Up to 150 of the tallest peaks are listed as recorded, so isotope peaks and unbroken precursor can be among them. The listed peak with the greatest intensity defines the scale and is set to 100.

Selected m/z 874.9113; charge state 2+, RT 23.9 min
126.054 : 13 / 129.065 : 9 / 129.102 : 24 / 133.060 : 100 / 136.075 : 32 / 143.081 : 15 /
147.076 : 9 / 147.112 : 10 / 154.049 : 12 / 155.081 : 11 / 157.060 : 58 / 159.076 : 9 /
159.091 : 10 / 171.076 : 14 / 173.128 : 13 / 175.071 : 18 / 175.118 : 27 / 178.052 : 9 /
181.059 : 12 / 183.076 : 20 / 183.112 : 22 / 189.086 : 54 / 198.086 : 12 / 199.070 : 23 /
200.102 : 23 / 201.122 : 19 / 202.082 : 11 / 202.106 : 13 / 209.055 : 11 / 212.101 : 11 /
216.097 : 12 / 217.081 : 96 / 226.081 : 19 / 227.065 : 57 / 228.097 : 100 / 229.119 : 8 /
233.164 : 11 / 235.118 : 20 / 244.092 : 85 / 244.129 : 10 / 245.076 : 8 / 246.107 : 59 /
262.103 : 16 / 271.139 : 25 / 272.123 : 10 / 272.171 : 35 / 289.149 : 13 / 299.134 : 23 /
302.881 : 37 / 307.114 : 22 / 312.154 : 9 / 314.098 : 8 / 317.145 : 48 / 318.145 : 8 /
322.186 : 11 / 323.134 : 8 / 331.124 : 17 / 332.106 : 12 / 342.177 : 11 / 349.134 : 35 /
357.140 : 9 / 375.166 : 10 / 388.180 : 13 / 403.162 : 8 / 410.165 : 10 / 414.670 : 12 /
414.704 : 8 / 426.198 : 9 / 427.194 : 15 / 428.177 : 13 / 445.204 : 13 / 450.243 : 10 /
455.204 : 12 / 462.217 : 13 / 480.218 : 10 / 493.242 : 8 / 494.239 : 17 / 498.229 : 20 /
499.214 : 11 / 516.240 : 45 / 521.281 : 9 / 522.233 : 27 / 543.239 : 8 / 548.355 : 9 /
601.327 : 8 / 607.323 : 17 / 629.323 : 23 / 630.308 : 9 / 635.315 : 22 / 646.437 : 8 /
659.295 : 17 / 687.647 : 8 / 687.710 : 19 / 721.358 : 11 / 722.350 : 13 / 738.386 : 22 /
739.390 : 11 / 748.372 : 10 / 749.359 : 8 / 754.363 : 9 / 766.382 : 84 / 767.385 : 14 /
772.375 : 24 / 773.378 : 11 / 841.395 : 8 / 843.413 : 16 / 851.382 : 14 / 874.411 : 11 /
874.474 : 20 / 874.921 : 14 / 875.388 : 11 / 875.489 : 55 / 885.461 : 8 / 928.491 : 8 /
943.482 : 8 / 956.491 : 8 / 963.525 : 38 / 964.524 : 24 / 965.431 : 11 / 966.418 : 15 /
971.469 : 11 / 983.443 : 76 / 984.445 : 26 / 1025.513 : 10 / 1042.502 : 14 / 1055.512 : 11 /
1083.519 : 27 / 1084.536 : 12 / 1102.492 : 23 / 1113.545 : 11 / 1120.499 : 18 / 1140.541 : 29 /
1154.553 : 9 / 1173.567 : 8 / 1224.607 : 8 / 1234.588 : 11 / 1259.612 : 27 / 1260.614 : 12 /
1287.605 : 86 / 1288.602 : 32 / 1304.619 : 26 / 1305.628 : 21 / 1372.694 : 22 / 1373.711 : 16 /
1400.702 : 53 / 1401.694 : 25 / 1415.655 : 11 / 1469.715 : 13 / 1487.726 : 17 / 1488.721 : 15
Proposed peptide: SSAAQAIHPGYGFLSEN
Probability: 0.99
Competing matches: nothing close
Modifications: none
Elemental formula: C77H113N21O26
Monoisotopic mass: 1747.8166 Da
Precursor error: -4.9 ppm
Matched intensity: 64%
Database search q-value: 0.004
Protein: Methylcrotonoyl-CoA carboxylase subunit alpha, mitochondrial (Mccc1, Q99MR8)
Protein positions: 115-131
Organism: Mus musculus
Observed mass: 1747.808 Da
Termini: one end was not made by the enzyme
Residues whose order the peaks leave open: P9-Y11
Labelled peaks: 133.060: y1, 136.075: immonium Y, 143.081: AA internal, 147.076: a2, 155.081: PG internal, 157.060: b2-H2O, 159.076: SA internal, 173.128: LS-CO internal, 175.071: b2, 183.112: LS-H2O internal, 189.086: SE-CO internal, 199.070: SE-H2O internal, 200.102: AQ internal, 201.122: LS internal, 217.081: SE internal, 228.097: b3-H2O, 235.118: HP internal, 244.092: y2-H2O, 245.076: y2-NH3, 246.107: b3, 262.103: y2, 271.139: AAQ internal, 289.149: a4, 299.134: b4-H2O, 317.145: b4, 318.145: PGY internal, 322.186: AIH internal, 331.124: y3-H2O, 332.106: y3-NH3, 342.177: AAQA internal, 349.134: y3, 375.166: PGYG internal, 427.194: b5-H2O, 428.177: b5-NH3, 445.204: b5, 450.243: QAIH internal, 455.204: HPGY internal, 462.217: y4, 498.229: b6-H2O, 499.214: b6-NH3, 516.240: b6, 522.233: PGYGF internal, 601.327: a7, 629.323: b7, 635.315: PGYGFL internal, 738.386: a8, 739.390: a8 13C, 748.372: b8-H2O, 749.359: b8-NH3, 766.382: b8, 767.385: b8 13C, 965.431: y9-H2O, 966.418: y9-NH3, 983.443: y9, 984.445: y9 13C, 1083.519: b11, 1102.492: y10-H2O, 1120.499: y10, 1140.541: b12, 1259.612: a13, 1260.614: a13 13C, 1287.605: b13, 1288.602: b13 13C, 1304.619: y12, 1305.628: y12 13C, 1372.694: a14, 1400.702: b14, 1401.694: b14 13C, 1415.655: y13-NH3, 1469.715: b15-H2O, 1487.726: b15, 1488.721: b15 13C

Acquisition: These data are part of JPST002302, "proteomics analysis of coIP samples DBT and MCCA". The sample was obtained from Mus musculus. Sample conditions: genotype: wild type; treatment: anti-MCCA antibody pull-down. Digestion was done with trypsin. Instrument used: Q Exactive. Fragmentation used: HCD.